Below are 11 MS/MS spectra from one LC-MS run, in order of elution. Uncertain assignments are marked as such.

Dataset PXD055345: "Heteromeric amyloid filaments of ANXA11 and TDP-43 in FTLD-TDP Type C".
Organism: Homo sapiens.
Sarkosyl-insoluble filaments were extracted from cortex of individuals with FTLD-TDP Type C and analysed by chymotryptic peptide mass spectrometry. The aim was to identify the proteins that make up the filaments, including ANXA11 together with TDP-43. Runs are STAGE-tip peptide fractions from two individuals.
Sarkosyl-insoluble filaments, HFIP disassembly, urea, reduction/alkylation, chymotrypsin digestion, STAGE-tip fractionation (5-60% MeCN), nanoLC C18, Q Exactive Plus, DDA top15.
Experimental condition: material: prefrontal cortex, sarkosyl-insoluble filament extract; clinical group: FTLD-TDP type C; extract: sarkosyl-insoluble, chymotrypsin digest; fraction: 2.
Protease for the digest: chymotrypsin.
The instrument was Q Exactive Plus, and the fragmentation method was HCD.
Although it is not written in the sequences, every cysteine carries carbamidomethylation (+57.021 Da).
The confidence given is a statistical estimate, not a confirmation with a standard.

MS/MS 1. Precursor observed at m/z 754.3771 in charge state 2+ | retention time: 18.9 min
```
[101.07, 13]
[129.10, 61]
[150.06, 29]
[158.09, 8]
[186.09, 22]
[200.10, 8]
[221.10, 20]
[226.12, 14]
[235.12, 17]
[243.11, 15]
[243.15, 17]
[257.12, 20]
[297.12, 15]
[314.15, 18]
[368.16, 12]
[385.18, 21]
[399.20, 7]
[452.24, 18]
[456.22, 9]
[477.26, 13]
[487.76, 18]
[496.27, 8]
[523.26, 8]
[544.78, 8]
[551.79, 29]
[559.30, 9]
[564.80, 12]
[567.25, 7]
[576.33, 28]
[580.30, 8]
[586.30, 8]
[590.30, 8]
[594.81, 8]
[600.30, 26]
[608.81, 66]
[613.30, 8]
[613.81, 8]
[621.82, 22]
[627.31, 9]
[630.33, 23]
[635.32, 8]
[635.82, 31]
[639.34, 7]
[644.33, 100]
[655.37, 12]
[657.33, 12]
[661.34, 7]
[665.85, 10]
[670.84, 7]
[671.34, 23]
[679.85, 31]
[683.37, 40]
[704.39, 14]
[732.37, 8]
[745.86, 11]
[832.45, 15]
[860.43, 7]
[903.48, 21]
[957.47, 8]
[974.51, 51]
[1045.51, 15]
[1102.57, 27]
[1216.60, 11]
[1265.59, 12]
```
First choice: KNPHVQQAAQNAAM
Probability correct: 0.99
Ion assignments: 101.07 is immonium Q, 150.06 is y1, 158.09 is int. NA-CO, 186.09 is int. NA, 200.10 is int. QA, 221.10 is y2, 226.12 is b2-NH3, 235.12 is int. PH, 243.11 is int. QN, 243.15 is b2, 257.12 is int. QQ, 314.15 is int. AQN, 385.18 is int. AAQN, 399.20 is int. QQAA, 452.24 is b8++, 477.26 is b4, 487.76 is b9++, 551.79 is b10++, 559.30 is b5-NH3, 576.33 is b5, 590.30 is int. PHVQQ, 600.30 is b11-NH3++, 608.81 is b11++, 635.32 is b12-H2O++, 635.82 is b12-NH3++, 644.33 is b12++, 661.34 is int. PHVQQA, 670.84 is b13-H2O++, 671.34 is b13-NH3++, 679.85 is b13++, 704.39 is b6, 745.86 is precursor-NH3++, 832.45 is b7, 903.48 is b8, 957.47 is b9-NH3, 974.51 is b9, 1102.57 is b10, 1216.60 is b11, 1265.59 is y12

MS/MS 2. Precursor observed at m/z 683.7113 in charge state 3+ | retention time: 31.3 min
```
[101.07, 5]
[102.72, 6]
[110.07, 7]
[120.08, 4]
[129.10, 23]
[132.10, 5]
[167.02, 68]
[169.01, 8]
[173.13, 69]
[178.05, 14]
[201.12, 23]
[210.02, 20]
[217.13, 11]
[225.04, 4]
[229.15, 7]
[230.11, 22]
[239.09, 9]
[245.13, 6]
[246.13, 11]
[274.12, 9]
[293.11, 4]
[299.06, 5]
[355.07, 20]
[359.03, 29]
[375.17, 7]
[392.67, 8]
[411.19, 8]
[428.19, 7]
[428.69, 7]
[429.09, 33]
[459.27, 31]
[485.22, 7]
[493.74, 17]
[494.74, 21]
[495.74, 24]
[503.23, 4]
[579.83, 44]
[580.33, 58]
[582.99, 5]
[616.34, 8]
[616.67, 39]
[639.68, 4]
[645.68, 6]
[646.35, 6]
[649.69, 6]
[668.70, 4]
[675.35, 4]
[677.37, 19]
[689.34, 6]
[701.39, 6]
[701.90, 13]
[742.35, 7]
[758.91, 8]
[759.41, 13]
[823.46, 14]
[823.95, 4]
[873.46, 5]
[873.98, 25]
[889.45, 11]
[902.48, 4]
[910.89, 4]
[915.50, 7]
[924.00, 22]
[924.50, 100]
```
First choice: TVTTKDKDGRLVRTGSAEL at M+2
Probability correct: 0.90
Ion assignments: 132.10 is y1, 173.13 is a2, 201.12 is b2, 579.83 is y11++, 580.33 is y11++ M+1, 616.34 is y17+++, 616.67 is y17+++ M+1, 646.35 is b6, 677.37 is precursor-NH3+++, 701.39 is y13++, 701.90 is y13++ M+1, 758.91 is y14++, 759.41 is y14++ M+1, 873.46 is y16++, 889.45 is b8, 915.50 is y17-NH3++, 924.00 is y17++, 924.50 is y17++ M+1

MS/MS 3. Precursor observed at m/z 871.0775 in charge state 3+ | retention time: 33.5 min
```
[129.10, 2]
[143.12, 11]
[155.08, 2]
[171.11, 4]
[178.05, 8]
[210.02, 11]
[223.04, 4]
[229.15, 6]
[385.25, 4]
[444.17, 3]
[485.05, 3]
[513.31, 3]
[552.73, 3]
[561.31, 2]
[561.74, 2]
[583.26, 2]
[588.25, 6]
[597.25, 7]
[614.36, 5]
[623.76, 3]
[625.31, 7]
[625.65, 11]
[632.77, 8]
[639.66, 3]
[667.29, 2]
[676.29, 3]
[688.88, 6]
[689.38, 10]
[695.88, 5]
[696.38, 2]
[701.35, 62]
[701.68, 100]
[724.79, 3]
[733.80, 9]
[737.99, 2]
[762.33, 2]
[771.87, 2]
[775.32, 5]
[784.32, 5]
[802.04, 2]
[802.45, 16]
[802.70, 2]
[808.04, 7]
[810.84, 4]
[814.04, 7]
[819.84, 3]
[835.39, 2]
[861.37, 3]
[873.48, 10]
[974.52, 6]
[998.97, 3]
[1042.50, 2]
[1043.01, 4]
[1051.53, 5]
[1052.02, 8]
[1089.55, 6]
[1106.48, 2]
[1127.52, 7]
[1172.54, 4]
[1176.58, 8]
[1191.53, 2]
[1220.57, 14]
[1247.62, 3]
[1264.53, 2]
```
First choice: AVPGSSDSRSSSSSAASDTATSTQRPL at M+1
Probability correct: 0.90
Ion assignments: 143.12 is a2, 171.11 is b2, 229.15 is y2, 385.25 is y3, 444.17 is int. PGSSD, 513.31 is y4, 614.36 is y5, 802.45 is y7, 814.04 is y25+++, 873.48 is y8, 974.52 is y9, 998.97 is y20++, 1089.55 is y10, 1176.58 is y11, 1191.53 is b25++, 1220.57 is y25++, 1247.62 is y12

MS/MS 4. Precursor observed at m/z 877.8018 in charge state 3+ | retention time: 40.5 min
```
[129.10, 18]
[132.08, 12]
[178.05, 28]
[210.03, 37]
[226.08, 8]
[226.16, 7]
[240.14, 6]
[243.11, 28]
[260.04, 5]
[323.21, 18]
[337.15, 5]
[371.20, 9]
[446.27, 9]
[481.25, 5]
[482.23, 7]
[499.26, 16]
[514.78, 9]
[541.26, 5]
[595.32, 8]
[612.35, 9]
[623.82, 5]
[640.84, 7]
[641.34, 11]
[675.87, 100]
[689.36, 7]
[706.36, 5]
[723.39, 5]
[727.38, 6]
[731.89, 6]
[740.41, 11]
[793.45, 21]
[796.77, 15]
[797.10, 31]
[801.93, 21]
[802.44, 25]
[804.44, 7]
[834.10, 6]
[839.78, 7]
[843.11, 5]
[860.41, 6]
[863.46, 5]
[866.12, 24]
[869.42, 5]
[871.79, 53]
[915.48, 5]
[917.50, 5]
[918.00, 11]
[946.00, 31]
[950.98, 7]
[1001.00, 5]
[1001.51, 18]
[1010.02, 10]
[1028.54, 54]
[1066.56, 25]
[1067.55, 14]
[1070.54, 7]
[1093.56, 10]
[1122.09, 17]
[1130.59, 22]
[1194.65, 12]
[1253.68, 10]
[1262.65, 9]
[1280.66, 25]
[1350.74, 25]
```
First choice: NQKQLQGPEKEPPKPEQVESRAL at M+1
Probability correct: 0.99
Ion assignments: 226.08 is b2-NH3, 226.16 is int. PK, 243.11 is b2, 323.21 is int. PPK, 371.20 is b3, 446.27 is y4, 481.25 is b4-H2O, 482.23 is b4-NH3, 499.26 is b4, 514.78 is y9++, 595.32 is b5-NH3, 612.35 is b5, 640.84 is b11++, 641.34 is b11++ M+1, 675.87 is y12++, 689.36 is b12++, 723.39 is b6-NH3, 731.89 is y13-NH3++, 740.41 is b6, 796.77 is y21+++, 797.10 is y21+++ M+1, 801.93 is b14++, 802.44 is y7, 804.44 is y14++, 871.79 is precursor-NH3+++, 917.50 is y16++, 918.00 is y16++ M+1, 946.00 is y17++, 1001.51 is y18-NH3++, 1010.02 is y18++, 1028.54 is y9, 1066.56 is y19++, 1122.09 is y20-NH3++, 1130.59 is y20++, 1194.65 is y21++, 1253.68 is y11, 1262.65 is b11-H2O, 1280.66 is b11, 1350.74 is y12

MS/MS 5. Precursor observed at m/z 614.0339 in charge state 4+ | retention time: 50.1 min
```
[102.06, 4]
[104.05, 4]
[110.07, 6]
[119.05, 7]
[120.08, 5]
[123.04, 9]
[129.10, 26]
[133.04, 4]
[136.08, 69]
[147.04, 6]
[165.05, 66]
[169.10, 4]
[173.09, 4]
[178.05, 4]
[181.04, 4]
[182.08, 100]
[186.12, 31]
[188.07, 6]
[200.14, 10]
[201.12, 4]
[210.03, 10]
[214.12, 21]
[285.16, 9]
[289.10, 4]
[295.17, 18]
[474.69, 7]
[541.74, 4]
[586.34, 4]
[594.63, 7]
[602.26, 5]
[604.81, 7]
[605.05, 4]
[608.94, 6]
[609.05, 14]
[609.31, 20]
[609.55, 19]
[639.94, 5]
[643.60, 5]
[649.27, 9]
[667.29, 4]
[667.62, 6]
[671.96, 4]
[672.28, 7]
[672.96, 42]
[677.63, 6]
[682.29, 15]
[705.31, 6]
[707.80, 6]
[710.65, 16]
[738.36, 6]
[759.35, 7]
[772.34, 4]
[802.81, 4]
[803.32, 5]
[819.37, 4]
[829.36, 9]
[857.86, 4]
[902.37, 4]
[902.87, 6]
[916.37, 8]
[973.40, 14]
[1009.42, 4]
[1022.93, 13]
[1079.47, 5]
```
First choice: NVAKACDEGHCTAKDCAGVILY at M+1
Probability correct: 0.99
Ion assignments: 102.06 is immonium E, 110.07 is immonium H, 133.04 is immonium C(cam), 136.08 is immonium Y, 173.09 is int. TA, 182.08 is y1, 186.12 is a2, 200.14 is int. AK, 214.12 is b2, 285.16 is b3, 289.10 is int. CAG, 295.17 is y2, 541.74 is b10++, 649.27 is b18+++, 672.28 is b12++, 682.29 is b19+++, 707.80 is b13++, 759.35 is b7, 829.36 is b15++, 973.40 is b18++, 1022.93 is b19++

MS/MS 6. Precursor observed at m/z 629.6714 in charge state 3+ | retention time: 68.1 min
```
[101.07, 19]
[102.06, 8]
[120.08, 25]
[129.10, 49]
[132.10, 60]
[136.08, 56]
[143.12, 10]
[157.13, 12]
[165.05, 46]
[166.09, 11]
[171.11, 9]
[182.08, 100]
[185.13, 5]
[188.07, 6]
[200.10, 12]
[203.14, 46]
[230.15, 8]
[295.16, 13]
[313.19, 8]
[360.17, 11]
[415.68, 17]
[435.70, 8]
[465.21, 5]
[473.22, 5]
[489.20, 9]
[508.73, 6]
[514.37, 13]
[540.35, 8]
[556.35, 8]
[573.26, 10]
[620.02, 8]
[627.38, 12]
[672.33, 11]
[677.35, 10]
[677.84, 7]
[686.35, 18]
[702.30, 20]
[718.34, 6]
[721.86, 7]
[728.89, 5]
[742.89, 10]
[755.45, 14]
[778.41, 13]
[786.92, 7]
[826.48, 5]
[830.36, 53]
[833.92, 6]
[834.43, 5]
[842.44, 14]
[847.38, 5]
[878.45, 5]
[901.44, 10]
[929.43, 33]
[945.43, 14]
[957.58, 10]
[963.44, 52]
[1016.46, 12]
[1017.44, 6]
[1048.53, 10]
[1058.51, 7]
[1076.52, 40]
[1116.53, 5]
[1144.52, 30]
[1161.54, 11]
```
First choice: AERSEEQVSGAKVIAQAL at M+1
Probability correct: 0.99
Ion assignments: 101.07 is immonium Q, 102.06 is immonium E, 132.10 is y1, 185.13 is y2-H2O, 203.14 is y2, 313.19 is y3-H2O, 415.68 is b7++, 465.21 is b8++, 508.73 is b9++, 573.26 is b5, 677.84 is b13-NH3++, 686.35 is b13++, 702.30 is b6, 742.89 is b14++, 778.41 is b15++, 830.36 is b7, 833.92 is b16-NH3++, 842.44 is b16++, 901.44 is a8, 929.43 is b8, 957.58 is y10, 1016.46 is b9, 1116.53 is a11, 1144.52 is b11

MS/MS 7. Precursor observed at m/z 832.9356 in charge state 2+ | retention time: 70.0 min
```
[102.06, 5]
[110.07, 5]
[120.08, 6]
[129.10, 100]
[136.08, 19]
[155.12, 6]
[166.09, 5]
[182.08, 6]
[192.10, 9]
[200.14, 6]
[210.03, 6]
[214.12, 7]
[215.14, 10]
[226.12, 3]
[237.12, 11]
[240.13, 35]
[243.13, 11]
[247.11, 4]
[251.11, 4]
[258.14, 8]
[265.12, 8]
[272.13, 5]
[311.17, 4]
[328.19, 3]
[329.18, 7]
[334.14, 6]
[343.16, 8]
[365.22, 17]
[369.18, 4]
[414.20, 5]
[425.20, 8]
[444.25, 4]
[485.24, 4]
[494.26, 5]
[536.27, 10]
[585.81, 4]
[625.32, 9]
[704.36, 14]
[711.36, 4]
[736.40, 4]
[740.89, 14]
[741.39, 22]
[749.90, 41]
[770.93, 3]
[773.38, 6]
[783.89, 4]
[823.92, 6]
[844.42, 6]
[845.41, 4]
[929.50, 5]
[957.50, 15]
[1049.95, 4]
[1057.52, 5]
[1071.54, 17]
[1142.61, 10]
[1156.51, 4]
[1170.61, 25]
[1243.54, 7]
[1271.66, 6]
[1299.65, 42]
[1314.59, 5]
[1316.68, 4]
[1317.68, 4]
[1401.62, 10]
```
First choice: IETSARDAINVEKAF at M+1
Probability correct: 0.99
Ion assignments: 102.06 is immonium E, 120.08 is immonium F, 166.09 is y1, 200.14 is int. KA, 214.12 is int. NV, 215.14 is a2, 237.12 is y2, 240.13 is int. EK-H2O, 243.13 is b2, 258.14 is int. EK, 311.17 is int. EKA-H2O, 329.18 is int. EKA, 343.16 is int. NVE, 365.22 is y3, 414.20 is b8-NH3++, 494.26 is y4, 536.27 is b10++, 585.81 is b11++, 711.36 is y13++, 740.89 is b14-H2O++, 741.39 is b14-NH3++, 749.90 is b14++, 773.38 is b7, 823.92 is precursor-NH3++, 844.42 is b8, 957.50 is b9, 1071.54 is b10, 1142.61 is a11, 1170.61 is b11, 1271.66 is a12, 1299.65 is b12

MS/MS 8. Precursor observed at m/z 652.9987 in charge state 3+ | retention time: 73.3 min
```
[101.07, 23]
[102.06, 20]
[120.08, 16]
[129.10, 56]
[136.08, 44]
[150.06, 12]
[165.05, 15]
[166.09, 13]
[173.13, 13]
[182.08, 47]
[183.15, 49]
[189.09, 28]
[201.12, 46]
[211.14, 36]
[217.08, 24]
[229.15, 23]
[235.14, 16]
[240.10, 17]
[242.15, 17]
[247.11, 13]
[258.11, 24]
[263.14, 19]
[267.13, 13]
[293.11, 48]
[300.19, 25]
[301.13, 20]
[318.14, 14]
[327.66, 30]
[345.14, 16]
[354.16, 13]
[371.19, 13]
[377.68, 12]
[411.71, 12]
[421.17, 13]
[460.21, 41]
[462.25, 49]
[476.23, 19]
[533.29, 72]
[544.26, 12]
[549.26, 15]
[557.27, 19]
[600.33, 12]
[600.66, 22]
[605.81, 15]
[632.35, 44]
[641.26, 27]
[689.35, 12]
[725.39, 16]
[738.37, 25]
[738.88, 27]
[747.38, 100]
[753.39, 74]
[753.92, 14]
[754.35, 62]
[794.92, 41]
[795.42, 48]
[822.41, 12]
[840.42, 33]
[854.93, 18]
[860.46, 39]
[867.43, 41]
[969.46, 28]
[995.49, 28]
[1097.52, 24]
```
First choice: SRSEPPVSEQLDVAGRVM
Probability correct: 0.99
Ion assignments: 101.07 is immonium Q, 102.06 is immonium E, 150.06 is y1, 327.66 is b6++, 345.14 is int. SEQ, 371.19 is int. EQL, 411.71 is b8-H2O++, 460.21 is b4, 462.25 is y4, 476.23 is b9-H2O++, 533.29 is y5, 549.26 is b10++, 557.27 is b5, 605.81 is b11++, 632.35 is y6, 725.39 is a7, 747.38 is y7, 753.39 is b7, 822.41 is b8-H2O, 840.42 is b8, 854.93 is b16++, 860.46 is y8, 969.46 is b9, 1097.52 is b10

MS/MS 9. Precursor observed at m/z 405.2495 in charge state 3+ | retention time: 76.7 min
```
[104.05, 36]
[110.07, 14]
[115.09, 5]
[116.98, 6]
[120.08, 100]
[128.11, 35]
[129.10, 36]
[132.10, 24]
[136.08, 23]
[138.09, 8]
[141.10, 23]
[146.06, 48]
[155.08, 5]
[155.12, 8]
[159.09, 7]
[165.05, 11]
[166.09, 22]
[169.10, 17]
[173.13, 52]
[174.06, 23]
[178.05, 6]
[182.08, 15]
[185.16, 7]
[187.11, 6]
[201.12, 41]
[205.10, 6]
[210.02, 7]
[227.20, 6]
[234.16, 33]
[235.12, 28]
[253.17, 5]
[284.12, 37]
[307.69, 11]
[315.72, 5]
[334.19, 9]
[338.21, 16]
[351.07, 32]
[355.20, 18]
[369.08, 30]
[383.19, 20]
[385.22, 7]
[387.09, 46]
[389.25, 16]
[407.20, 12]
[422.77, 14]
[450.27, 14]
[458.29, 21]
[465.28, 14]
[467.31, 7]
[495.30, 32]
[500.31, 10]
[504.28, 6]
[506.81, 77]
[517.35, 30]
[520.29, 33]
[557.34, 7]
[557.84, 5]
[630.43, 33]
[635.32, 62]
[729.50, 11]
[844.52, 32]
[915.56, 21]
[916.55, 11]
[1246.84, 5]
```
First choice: VTPADVIKTRL at M+1
Probability correct: 0.99
Ion assignments: 132.10 is y1, 173.13 is a2, 201.12 is b2, 284.12 is int. PAD, 315.72 is y5++, 338.21 is y9+++, 383.19 is int. PADV, 389.25 is y3, 422.77 is y7++, 458.29 is y8++, 500.31 is y4-NH3, 506.81 is y9++, 517.35 is y4, 557.34 is y10++, 630.43 is y5, 729.50 is y6, 844.52 is y7, 915.56 is y8

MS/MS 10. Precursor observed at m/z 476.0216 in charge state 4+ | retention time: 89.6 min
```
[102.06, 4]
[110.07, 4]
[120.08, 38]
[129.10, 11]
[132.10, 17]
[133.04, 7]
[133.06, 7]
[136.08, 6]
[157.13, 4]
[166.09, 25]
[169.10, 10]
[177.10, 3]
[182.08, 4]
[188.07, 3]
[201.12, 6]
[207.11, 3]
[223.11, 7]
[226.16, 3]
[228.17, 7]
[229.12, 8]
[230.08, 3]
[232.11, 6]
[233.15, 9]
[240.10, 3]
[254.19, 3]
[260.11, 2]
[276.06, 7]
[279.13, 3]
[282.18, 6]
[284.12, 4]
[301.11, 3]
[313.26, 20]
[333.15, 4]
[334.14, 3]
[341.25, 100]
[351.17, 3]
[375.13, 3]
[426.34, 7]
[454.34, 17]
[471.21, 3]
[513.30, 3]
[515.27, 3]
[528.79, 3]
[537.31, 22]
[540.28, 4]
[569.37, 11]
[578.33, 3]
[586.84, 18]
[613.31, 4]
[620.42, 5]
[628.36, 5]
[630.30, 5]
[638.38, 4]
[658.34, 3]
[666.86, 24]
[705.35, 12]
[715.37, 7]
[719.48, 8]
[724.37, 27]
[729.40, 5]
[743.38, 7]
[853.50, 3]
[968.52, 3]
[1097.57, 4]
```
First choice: K[Trimethyl]GIIDCVVRIPKEQGF
Probability correct: 0.70
Alternatives: none of these [0.30]
Ion assignments: 102.06 is immonium E, 120.08 is immonium F, 133.04 is immonium C(cam), 166.09 is y1, 201.12 is int. ID-CO, 223.11 is y2, 226.16 is int. PK, 228.17 is b2, 229.12 is int. ID, 232.11 is int. CV-CO, 260.11 is int. CV, 276.06 is int. DC, 313.26 is a3, 333.15 is y3-H2O, 334.14 is y3-NH3, 341.25 is b3, 351.17 is y3, 375.13 is int. DCV, 426.34 is a4, 454.34 is b4, 515.27 is int. CVVR, 528.79 is y9-NH3++, 537.31 is y9++, 569.37 is b5, 578.33 is y10-NH3++, 586.84 is y10++, 638.38 is b11-H2O++, 658.34 is y11-NH3++, 666.86 is y11++, 705.35 is y6, 715.37 is y12-H2O++, 724.37 is y12++, 729.40 is b6

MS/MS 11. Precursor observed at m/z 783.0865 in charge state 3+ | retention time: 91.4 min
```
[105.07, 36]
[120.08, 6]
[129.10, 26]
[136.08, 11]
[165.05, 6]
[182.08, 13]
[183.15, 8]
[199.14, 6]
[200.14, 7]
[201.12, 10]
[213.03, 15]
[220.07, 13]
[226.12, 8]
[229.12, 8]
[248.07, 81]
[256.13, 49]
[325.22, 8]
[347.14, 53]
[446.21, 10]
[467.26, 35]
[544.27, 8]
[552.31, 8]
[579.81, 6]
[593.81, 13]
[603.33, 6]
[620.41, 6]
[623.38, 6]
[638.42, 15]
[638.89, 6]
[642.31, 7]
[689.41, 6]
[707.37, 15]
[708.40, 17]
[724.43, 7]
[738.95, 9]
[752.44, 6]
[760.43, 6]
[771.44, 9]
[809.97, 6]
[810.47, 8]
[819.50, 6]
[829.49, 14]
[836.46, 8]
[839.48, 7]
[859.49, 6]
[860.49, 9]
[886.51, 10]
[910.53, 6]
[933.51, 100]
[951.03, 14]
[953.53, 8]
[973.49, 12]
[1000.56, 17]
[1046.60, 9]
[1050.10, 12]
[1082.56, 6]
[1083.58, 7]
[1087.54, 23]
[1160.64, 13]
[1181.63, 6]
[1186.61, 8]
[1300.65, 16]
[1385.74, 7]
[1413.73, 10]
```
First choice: ADLTRTLSDNVNLPQGVRTIY at M+1
Probability correct: 0.99
Ion assignments: 136.08 is immonium Y, 182.08 is y1, 467.26 is y8++, 544.27 is b10++, 552.31 is y4, 593.81 is b11++, 642.31 is b12-NH3++, 707.37 is b13++, 708.40 is y6, 771.44 is b7, 836.46 is y7, 933.51 is y8, 973.49 is b9, 1046.60 is y9, 1087.54 is b10, 1160.64 is y10, 1186.61 is b11, 1300.65 is b12, 1385.74 is a13, 1413.73 is b13